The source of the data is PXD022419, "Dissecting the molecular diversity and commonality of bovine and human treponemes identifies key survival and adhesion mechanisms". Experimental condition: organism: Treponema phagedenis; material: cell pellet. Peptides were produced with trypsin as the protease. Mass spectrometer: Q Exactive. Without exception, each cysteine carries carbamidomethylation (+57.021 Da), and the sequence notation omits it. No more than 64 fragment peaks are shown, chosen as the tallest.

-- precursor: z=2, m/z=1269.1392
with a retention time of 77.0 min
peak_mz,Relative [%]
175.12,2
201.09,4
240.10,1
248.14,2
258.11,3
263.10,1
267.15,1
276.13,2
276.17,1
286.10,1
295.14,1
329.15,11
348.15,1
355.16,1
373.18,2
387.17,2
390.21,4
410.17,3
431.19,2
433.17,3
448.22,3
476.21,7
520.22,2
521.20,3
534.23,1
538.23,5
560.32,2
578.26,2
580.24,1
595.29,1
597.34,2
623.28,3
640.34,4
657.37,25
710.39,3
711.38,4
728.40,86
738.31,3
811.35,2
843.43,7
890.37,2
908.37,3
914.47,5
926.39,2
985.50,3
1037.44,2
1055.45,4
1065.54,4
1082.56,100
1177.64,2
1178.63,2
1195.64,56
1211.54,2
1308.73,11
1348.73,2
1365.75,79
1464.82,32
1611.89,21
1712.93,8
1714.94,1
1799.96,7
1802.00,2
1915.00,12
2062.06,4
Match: AEQFFDSTFVGILPAADAPGINTR - 0.99
Modified residues: none | Theoretical neutral mass: 2536.2598 Da | Mass error: +1.6 ppm | Bonds covered: 21 of 23 | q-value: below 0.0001 | Measured neutral mass: 2536.264 Da
Ions assigned: 175.12 is y(1), 201.09 is b(2), 240.10 is int(EQ-H2O), 248.14 is int(QF-CO), 258.11 is int(EQ), 263.10 is int(FD), 267.15 is int(FF-CO), 276.13 is int(QF), 276.17 is y(2), 295.14 is int(FF), 329.15 is b(3), 355.16 is int(PAAD), 373.18 is y(3)-NH3, 390.21 is y(3), 410.17 is int(FFD), 448.22 is a(4), 476.21 is b(4), 538.23 is int(QFFD), 560.32 is y(5), 595.29 is a(5), 623.28 is b(5), 640.34 is y(6)-NH3, 657.37 is y(6), 710.39 is y(7)-H2O, 711.38 is y(7)-NH3, 728.40 is y(7), 738.31 is b(6), 843.43 is y(8), 908.37 is b(8)-H2O, 914.47 is y(9), 926.39 is b(8), 985.50 is y(10), 1055.45 is b(9)-H2O, 1065.54 is y(11)-NH3, 1082.56 is y(11), 1177.64 is y(12)-H2O, 1178.63 is y(12)-H2O 13C, 1195.64 is y(12), 1211.54 is b(11)-H2O, 1308.73 is y(13), 1348.73 is y(14)-NH3, 1365.75 is y(14), 1464.82 is y(15), 1611.89 is y(16), 1712.93 is y(17), 1799.96 is y(18), 1915.00 is y(19), 2062.06 is y(20)